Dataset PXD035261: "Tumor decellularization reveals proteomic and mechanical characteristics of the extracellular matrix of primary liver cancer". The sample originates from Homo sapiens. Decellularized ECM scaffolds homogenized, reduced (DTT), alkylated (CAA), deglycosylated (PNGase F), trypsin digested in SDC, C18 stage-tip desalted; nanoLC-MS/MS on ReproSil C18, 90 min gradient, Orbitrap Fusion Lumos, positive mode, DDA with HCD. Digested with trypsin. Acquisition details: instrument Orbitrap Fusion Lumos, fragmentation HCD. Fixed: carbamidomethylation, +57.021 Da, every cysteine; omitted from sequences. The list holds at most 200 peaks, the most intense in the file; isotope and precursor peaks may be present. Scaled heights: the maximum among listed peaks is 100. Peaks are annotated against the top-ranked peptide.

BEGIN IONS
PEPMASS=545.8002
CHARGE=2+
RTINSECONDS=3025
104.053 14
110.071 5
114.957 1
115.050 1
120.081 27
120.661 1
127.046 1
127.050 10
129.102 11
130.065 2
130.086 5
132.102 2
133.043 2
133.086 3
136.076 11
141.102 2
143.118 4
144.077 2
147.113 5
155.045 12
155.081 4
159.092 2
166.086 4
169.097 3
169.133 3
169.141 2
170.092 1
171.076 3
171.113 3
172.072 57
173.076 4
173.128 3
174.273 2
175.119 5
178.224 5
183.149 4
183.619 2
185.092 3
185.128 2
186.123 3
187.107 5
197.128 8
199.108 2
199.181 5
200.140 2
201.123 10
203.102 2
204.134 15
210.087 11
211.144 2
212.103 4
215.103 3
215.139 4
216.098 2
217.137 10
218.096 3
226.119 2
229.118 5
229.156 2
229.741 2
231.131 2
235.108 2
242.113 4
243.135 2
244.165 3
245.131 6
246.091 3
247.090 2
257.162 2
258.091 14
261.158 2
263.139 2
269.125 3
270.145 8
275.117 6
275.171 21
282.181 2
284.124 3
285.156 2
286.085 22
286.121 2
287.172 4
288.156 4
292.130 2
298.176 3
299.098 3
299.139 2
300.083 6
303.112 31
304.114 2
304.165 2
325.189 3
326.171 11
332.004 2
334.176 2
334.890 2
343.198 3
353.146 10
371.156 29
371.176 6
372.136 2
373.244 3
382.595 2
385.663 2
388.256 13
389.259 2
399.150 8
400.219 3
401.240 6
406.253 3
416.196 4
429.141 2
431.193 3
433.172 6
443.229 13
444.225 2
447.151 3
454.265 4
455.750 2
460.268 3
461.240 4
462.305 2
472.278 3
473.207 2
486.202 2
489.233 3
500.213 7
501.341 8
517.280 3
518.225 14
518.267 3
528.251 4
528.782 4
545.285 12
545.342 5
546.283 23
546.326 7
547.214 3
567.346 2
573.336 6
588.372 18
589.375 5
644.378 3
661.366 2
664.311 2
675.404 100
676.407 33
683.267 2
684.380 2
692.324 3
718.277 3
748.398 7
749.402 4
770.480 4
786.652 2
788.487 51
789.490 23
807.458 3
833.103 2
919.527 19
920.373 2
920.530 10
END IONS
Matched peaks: 104.053: immonium M | 129.102: y1-H2O | 130.086: y1-NH3 | 144.077: a2 | 147.113: y1 | 155.045: b2-NH3 | 172.072: b2 | 173.076: b2 M+1 | 173.128: internal-LS-CO | 185.128: internal-LA | 186.123: y2-H2O | 187.107: y2-NH3 | 201.123: internal-LS | 204.134: y2 | 217.137: internal-ML-CO | 218.096: internal-NM-CO | 245.131: internal-ML | 246.091: internal-NM | 257.162: y3-H2O | 270.145: internal-LSS-H2O | 275.117: a3 | 275.171: y3 | 286.085: b3-NH3 | 288.156: internal-LSS | 303.112: b3 | 304.114: b3 M+1 | 388.256: y4 | 389.259: y4 M+1 | 401.240: internal-LSSL | 416.196: b4 | 460.268: y9^2+ | 486.202: b5-NH3 | 501.341: y5 | 588.372: y6 | 589.375: y6 M+1 | 675.404: y7 | 676.407: y7 M+1 | 770.480: y8-H2O | 788.487: y8 | 789.490: y8 M+1 | 919.527: y9 | 920.530: y9 M+1
Likeliest peptide: GNMLSSLLAGK (0.99)
Calculated monoisotopic mass: 1089.5852 Da
Error: +0.6 ppm
Matched intensity: 53%
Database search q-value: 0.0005
Protein: Cystathionine beta-synthase (CBS, P35520)
Organism: Homo sapiens
Cleavage: one end was not made by the enzyme